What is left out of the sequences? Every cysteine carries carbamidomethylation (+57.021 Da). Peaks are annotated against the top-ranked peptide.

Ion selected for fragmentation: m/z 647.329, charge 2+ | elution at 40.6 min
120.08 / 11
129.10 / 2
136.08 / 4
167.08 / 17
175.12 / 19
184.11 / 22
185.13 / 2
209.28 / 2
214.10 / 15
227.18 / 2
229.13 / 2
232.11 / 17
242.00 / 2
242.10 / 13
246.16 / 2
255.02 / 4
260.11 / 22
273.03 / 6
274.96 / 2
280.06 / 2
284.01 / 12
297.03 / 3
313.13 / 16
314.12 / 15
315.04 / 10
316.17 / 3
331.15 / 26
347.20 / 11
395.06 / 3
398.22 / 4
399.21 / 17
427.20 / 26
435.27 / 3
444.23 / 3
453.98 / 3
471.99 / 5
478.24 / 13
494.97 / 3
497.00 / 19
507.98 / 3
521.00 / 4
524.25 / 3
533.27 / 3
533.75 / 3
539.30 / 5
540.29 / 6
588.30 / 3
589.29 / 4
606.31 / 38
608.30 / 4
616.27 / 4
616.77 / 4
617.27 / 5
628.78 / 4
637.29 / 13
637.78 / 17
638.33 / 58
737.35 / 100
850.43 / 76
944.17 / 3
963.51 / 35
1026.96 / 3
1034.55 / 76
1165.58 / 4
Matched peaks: 737.35 = y6, 850.43 = y7, 1034.55 = y9, 638.33 = prec-H2O++, 606.31 = y5, 963.51 = y8, 427.20 = b4-NH3, 331.15 = b3, 260.11 = b2, 175.12 = y1, 232.11 = a2, 313.13 = b3-H2O, 314.12 = b3-NH3, 478.24 = y4, 242.10 = b2-H2O, 347.20 = y3, 539.30 = b5-H2O, 1165.58 = y10, 588.30 = y5-H2O, 316.17 = MAL internal, 444.23 = b4, 246.16 = y2, 185.13 = AL internal, 229.13 = y2-NH3, 227.18 = LL internal
Peptide: QMALLMQMTAR
How sure: secure
PTMs: none
Molecular formula: C53H96N16O15S3
Calculated mass: 1292.6403 Da
Matched intensity: 70%
Species: Homo sapiens
Neutral mass: 1292.643 Da
Residues the ladder does not order: none

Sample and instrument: The sample was obtained from Homo sapiens. Protein digestion was performed with trypsin. The technique used to fragment the peptides was HCD.